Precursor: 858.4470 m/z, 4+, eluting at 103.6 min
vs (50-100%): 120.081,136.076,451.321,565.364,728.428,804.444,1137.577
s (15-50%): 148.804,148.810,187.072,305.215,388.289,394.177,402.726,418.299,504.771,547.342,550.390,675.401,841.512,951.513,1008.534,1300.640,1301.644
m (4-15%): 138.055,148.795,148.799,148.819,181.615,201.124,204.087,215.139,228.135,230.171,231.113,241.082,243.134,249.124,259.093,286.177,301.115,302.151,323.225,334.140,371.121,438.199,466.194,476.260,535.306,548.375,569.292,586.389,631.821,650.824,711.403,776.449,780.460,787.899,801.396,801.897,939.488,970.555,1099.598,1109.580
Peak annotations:
451.321: y1 +K(+304.21)
565.364: y2 +N
728.428: y3 +Y
841.512: y4 +I
970.555: y5 +E
1099.598: y6 +E
418.299: b1 +(+304.21)-L
547.342: b2 +E
675.401: b3 +Q
804.444: b4 +E
951.513: b5 +F
1008.534: b6 +G
1137.577: b7 +E
1300.640: b8 +Y
711.403: y3-NH3
776.449: a4
1109.580: a7
187.072: int(GE)
201.124: int(SL)
215.139: int(LE-CO)
228.135: int(VQ)
231.113: int(FT-H2O)
241.082: int(EE-H2O)
243.134: int(LE)
249.124: int(FT)
259.093: int(EE)
286.177: int(TAI)
301.115: int(QGD)
334.140: int(EFG)
120.081: imm(F)
136.076: imm(Y)
305.215: intact tag
1301.644: b8 isotope
Best hit: (+304.21)-LEQEFGEYFTAIVQGDSLEEIYNK(+304.21)
Conf.: 0.99
Modified residues: a TMTpro tag on the N-terminus and a TMTpro tag on K24; Chemical formula: C144[13C]14H238N30[15N]4O50; Precursor mass error: +3.3 ppm; Backbone bonds with an ion: 14 of 23; From protein: Disks large homolog 3 (Dlg3, P70175); Position in protein: 805-828

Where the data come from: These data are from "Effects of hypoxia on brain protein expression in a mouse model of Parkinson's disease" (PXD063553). Source organism: Mus musculus. Sample details: strain: C57BL/6J; material: substantia nigra; extract: phosphopeptide enrichment (Fe-NTA); method: TMTpro multiplex, Orbitrap LC-MS/MS; mixed conditions: alpha-synuclein monomer or preformed fibril injection, normoxia (21% oxygen) or hypoxia (11% oxygen). Proteins were cut into peptides with trypsin. Acquired with HCD fragmentation.